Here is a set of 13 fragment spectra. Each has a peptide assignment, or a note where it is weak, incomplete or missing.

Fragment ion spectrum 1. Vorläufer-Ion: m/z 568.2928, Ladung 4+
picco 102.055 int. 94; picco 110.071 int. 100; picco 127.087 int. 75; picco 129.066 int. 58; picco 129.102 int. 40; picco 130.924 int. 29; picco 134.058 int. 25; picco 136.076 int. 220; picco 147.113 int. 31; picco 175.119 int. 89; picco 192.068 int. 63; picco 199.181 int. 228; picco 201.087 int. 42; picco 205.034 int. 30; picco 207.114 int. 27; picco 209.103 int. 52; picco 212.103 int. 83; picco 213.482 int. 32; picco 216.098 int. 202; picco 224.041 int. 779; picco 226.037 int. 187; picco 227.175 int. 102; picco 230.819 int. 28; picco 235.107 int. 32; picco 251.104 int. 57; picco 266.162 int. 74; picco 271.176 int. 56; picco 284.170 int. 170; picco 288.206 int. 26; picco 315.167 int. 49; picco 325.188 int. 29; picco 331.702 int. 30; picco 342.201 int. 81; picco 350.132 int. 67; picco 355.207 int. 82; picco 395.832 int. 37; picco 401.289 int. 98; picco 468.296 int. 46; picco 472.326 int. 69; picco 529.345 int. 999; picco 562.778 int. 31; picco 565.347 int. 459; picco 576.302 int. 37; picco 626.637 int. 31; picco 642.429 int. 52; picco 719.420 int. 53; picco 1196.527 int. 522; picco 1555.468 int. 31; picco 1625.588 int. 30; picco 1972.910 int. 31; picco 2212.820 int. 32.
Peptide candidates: no peptide assigned

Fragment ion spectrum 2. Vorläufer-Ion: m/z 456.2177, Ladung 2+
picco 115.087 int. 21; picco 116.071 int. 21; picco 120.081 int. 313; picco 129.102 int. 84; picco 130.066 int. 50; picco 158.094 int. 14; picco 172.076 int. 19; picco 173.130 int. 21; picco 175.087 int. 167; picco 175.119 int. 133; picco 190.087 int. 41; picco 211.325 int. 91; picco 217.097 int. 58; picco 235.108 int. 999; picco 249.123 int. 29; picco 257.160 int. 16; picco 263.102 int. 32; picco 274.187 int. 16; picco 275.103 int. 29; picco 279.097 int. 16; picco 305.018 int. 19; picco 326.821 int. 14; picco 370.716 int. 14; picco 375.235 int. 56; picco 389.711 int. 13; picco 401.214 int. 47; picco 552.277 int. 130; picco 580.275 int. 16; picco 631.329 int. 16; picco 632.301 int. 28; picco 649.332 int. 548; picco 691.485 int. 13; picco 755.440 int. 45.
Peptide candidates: no peptide assigned

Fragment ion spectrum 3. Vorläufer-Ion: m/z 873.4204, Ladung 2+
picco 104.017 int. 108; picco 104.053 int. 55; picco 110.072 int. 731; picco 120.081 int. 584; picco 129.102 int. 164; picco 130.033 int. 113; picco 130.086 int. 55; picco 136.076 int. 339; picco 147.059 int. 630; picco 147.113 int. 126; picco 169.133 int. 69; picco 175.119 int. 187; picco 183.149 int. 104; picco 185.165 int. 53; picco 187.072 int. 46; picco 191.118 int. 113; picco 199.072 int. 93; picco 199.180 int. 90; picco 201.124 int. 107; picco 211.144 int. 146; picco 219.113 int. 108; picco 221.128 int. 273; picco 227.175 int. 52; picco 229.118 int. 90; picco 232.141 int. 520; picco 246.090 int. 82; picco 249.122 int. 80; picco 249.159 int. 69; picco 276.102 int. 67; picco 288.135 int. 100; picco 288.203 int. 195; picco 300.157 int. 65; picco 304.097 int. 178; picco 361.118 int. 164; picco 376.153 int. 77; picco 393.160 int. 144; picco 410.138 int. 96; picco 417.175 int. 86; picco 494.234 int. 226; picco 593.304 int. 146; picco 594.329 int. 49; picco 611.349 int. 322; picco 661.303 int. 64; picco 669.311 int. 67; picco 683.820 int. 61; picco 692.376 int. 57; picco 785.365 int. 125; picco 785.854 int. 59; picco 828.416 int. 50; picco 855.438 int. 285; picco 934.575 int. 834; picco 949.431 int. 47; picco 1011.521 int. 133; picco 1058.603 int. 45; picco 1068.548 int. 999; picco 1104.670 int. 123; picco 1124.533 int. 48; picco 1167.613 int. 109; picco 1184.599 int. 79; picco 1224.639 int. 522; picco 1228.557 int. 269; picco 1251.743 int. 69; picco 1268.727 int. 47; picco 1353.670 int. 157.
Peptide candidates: {"FAC[+71.0371]EGVGGVYVVFDGR": "good"}
Assignments:
- 120.081: imm. F
- 136.076: imm. Y
- 175.119: y1
- 187.072: EG internal
- 191.118: a2
- 219.113: b2
- 232.141: y2
- 246.090: AC[+71.0371] internal
- 276.102: C[+71.0371]E-28 internal
- 304.097: C[+71.0371]E internal
- 361.118: C[+71.0371]EG internal
- 393.160: b3
- 494.234: y4
- 593.304: y5
- 692.376: y6
- 855.438: y7
- 1011.521: y9
- 1068.548: y10
- 1167.613: y11
- 1224.639: y12
- 1353.670: y13

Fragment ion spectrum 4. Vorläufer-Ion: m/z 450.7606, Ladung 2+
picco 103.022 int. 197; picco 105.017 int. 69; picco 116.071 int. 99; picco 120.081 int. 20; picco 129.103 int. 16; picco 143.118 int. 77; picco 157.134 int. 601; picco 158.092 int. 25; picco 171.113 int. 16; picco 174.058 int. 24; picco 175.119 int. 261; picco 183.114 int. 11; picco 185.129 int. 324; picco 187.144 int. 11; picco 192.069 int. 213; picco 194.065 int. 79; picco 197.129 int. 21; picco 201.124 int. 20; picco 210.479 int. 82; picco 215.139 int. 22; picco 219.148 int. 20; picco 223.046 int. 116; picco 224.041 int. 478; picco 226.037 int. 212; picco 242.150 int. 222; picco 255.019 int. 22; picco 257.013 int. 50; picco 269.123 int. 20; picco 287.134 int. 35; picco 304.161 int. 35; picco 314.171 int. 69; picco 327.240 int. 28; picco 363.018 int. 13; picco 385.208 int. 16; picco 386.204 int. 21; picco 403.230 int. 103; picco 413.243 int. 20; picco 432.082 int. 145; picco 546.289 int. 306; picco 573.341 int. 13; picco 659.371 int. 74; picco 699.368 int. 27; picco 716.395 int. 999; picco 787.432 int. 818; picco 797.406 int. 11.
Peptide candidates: {"IAEALDIR": "good"}
Assignments:
- 157.134: a2
- 158.092: y1-17
- 175.119: y1
- 185.129: b2
- 314.171: b3
- 385.208: b4
- 386.204: y3-17
- 403.230: y3
- 413.243: ALDI internal
- 699.368: y6-17
- 716.395: y6
- 787.432: y7

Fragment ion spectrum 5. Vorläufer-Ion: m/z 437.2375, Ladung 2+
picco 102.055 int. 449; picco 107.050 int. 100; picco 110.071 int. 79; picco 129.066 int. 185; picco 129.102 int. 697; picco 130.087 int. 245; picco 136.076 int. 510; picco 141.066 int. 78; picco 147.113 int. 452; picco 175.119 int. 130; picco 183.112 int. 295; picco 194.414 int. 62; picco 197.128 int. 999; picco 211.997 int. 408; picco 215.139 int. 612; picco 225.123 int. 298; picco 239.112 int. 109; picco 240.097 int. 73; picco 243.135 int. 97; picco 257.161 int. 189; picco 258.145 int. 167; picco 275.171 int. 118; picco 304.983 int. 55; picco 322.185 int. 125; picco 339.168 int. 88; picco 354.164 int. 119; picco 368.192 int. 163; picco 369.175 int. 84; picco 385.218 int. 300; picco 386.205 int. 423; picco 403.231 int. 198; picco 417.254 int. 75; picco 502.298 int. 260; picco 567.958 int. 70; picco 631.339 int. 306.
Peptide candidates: {"ELEVQQK": "good"}
Assignments:
- 102.055: a1
- 129.102: y1-18
- 130.087: y1-17
- 147.113: y1
- 215.139: a2
- 225.123: b2-18
- 243.135: b2
- 257.161: y2-18
- 258.145: y2-17
- 275.171: y2
- 354.164: b3-18
- 385.218: y3-18
- 386.205: y3-17
- 403.231: y3
- 502.298: y4
- 631.339: y5

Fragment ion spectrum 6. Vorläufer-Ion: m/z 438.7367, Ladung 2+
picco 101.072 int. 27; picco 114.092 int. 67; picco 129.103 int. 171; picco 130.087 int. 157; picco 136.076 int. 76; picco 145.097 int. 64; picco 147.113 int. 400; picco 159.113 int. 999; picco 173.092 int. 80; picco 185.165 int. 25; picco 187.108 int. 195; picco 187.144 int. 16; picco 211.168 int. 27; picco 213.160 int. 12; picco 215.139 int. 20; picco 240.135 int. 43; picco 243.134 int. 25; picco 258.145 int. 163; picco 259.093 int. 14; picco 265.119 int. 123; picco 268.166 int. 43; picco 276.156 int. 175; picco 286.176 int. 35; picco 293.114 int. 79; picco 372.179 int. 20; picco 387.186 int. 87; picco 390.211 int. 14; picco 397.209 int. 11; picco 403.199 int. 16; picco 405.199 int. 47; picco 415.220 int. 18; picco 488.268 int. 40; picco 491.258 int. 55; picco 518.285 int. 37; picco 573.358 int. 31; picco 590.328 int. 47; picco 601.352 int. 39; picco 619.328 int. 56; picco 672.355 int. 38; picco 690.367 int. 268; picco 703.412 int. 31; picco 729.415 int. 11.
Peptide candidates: {"SVATIEEK": "firm"}
Assignments:
- 129.103: y1-18
- 130.087: y1-17
- 145.097: AT-28 internal
- 147.113: y1
- 159.113: a2
- 173.092: AT internal
- 187.108: b2
- 187.144: TI-28 internal
- 215.139: TI internal
- 240.135: b3-18
- 243.134: IE internal
- 258.145: b3
- 259.093: EE internal
- 268.166: ATI-18 internal
- 276.156: y2
- 286.176: ATI internal
- 372.179: IEE internal
- 387.186: y3-18
- 405.199: y3
- 415.220: ATIE internal
- 518.285: y4
- 619.328: y5
- 672.355: y6-18
- 690.367: y6

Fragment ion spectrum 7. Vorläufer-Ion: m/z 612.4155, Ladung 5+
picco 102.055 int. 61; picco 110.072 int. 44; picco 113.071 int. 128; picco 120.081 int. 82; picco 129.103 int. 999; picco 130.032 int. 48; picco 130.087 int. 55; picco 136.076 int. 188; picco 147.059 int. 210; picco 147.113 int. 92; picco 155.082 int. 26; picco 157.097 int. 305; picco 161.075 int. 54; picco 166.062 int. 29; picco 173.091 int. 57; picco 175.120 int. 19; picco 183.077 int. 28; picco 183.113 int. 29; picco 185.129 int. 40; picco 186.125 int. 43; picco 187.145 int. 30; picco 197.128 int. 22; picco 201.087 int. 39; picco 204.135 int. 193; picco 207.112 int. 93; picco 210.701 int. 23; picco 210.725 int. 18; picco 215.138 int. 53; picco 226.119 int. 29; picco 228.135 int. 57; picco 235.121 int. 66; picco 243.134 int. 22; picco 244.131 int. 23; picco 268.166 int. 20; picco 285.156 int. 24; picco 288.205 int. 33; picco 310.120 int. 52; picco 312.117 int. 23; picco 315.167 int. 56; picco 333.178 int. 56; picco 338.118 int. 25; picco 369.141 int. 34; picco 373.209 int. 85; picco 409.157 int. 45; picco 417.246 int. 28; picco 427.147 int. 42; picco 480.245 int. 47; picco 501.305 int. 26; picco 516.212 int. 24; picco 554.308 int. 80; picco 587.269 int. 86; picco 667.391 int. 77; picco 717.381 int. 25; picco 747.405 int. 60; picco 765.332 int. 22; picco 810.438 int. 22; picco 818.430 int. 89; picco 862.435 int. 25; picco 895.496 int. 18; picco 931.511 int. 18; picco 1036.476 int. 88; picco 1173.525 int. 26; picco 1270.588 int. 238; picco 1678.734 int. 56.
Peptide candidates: unassigned

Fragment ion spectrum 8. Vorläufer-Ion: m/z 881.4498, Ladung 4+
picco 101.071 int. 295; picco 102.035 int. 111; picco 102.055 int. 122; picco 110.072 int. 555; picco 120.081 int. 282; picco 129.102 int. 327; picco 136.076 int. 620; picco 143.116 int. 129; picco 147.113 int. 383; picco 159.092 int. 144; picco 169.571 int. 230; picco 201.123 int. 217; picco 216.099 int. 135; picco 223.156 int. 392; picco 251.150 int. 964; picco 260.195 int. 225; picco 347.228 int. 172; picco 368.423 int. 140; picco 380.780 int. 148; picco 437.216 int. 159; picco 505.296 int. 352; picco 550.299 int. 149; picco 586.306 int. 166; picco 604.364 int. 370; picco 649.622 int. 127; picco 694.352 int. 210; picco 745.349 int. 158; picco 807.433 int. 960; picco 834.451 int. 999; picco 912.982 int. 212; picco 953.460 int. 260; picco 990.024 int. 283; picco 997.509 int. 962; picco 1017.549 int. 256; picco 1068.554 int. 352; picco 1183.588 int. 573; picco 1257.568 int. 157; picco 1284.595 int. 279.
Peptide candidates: unknown

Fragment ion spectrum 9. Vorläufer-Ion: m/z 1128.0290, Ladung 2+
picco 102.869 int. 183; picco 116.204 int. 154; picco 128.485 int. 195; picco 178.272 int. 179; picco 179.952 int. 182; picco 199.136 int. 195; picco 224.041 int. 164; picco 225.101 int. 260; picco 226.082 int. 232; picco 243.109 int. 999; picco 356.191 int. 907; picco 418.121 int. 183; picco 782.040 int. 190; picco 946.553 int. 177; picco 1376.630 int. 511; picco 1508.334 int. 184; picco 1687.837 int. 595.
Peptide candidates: no confident match

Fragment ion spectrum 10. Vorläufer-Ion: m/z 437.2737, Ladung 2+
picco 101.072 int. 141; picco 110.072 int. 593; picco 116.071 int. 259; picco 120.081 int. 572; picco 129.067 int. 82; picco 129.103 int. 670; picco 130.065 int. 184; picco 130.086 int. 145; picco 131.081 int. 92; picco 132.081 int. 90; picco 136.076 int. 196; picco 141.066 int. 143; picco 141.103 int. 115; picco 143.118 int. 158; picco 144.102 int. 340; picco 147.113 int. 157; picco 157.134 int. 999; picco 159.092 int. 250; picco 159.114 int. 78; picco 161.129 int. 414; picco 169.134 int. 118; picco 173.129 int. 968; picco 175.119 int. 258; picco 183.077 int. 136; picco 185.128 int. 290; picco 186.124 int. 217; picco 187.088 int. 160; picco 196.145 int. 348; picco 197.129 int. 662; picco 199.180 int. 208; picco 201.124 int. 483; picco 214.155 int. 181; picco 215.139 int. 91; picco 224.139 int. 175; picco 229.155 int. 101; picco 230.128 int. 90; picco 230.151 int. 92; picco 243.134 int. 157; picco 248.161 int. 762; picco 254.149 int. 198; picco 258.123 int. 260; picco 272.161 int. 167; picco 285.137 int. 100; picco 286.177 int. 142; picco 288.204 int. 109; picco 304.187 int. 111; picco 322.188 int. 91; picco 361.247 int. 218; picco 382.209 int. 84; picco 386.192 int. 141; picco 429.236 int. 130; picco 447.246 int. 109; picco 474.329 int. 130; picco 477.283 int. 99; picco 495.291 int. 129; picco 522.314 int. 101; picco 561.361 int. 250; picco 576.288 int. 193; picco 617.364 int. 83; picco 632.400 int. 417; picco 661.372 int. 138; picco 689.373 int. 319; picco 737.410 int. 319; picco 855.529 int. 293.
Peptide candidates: {"AIQSLLTK": "good"}
Assignments:
- 101.072: imm. Q
- 129.103: y1-18
- 130.086: y1-17
- 147.113: y1
- 157.134: a2
- 185.128: b2
- 229.155: y4-17^2+
- 230.151: y2-18
- 248.161: y2
- 361.247: y3
- 382.209: b4-18
- 474.329: y4
- 495.291: b5-18
- 561.361: y5

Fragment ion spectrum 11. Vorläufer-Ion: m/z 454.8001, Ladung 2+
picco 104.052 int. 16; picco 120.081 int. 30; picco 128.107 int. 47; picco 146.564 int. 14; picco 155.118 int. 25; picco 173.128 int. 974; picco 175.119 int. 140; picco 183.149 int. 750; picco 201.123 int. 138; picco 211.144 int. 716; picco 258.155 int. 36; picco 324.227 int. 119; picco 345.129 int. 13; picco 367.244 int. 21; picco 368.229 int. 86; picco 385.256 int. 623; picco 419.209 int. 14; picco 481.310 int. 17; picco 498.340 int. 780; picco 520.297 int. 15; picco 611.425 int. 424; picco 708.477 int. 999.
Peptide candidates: {"SIPLLPLR": "firm"}
Assignments:
- 173.128: a2
- 175.119: y1
- 183.149: IP-28 internal
- 201.123: b2
- 211.144: IP internal
- 324.227: IPL internal
- 367.244: y3-18
- 368.229: y3-17
- 385.256: y3
- 481.310: y4-17
- 498.340: y4
- 611.425: y5
- 708.477: y6

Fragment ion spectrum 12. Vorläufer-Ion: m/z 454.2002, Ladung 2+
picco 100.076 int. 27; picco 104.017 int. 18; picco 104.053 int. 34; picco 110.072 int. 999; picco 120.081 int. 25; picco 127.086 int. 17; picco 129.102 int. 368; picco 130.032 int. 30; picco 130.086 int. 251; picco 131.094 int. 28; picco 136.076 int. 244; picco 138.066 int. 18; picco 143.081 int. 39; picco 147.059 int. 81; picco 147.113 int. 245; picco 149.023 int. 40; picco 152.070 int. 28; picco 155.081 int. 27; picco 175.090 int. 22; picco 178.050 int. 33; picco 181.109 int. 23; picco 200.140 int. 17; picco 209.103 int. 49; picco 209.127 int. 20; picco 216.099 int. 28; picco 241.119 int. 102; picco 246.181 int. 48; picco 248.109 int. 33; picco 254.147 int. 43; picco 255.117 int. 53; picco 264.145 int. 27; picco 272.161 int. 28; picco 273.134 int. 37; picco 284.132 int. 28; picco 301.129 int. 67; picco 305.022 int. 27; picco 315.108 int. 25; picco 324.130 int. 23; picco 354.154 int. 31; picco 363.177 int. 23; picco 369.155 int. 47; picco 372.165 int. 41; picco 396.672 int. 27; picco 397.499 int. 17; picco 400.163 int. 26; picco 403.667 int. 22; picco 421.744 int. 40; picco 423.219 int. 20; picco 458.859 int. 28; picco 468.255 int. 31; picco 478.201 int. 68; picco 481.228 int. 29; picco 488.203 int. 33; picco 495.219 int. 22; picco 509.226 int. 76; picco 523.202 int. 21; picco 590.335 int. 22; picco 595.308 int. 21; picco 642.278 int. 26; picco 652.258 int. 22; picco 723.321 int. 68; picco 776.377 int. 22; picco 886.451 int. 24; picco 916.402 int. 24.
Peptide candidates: not identified

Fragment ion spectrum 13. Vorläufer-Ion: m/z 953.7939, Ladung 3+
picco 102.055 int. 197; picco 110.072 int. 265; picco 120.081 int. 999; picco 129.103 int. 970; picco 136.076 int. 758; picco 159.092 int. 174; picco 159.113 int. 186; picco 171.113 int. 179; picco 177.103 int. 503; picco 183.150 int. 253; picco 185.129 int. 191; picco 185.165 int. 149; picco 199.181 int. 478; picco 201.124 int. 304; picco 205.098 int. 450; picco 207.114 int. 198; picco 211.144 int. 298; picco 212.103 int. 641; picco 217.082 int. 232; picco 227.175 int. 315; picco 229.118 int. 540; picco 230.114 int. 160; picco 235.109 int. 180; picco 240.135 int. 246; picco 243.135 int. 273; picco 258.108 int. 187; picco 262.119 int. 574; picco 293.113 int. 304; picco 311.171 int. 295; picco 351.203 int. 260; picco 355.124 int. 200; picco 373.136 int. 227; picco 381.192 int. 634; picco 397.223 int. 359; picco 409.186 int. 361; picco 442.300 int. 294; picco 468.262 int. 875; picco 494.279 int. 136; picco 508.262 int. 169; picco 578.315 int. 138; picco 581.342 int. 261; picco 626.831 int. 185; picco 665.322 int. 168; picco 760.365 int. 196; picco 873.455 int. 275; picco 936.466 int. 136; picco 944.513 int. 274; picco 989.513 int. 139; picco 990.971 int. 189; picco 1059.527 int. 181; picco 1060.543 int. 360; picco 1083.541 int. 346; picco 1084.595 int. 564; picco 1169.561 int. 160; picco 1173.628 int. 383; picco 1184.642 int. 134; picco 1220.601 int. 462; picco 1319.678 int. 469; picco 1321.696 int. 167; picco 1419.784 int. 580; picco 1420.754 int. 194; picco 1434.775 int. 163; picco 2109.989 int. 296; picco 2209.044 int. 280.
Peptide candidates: {"GFGFIEVEGQDDVFVHFSAIQGEGFK": "firm"}
Assignments:
- 102.055: imm. E
- 110.072: imm. H
- 120.081: imm. F
- 129.103: y1-18
- 177.103: a2
- 205.098: b2
- 262.119: b3
- 351.203: y3
- 381.192: y7-17^2+
- 409.186: b4
- 665.322: y6
- 936.466: y9
- 990.971: y18^2+
- 1083.541: y10
- 1169.561: y21^2+
- 1220.601: y11
- 1319.678: y12
- 2109.989: y19
- 2209.044: y20

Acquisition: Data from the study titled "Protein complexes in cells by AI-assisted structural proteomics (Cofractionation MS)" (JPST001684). Source species: Bacillus subtilis subsp. subtilis str. 168. The protease used was trypsin. The spectra were recorded on Q Exactive.